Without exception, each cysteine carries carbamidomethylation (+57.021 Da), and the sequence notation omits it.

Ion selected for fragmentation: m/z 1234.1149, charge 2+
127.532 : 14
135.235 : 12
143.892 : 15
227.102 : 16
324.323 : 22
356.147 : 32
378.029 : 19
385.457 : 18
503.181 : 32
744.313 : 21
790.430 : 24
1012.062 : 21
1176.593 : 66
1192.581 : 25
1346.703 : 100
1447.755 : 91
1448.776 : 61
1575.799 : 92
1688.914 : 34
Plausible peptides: {"IYPEEM(+15.99)IQTGISAIDVMNSIAR": "90%"}
Mods: oxidation on M6; Elemental formula: C106H175N27O36S2; Precursor error: +0.7 ppm; Backbone bonds with an ion: 6 of 21; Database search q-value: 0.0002; Stretches of unproven order: I1-M6, G10-I11, S12-D15, V16-R22
Interpreted peaks:
1346.703,y13
1575.799,y15
1447.755,y14
1176.593,y11
1688.914,y16
503.181,int PEEM(+15.99)
356.147,int PEE
790.430,y7
227.102,int PE

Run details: The study covers Spodoptera frugiperda and Trichoplusia ni. Experimental condition: strain: High Five; material: cells; extract: tryptic peptides, high pH reversed-phase prefractionated; method: MaxQuant Andromeda peak list, HCD FTMS. Digestion of the proteins employed trypsin. The peak lists were processed by MaxQuant, which moves fragments of known charge to their 1+ m/z.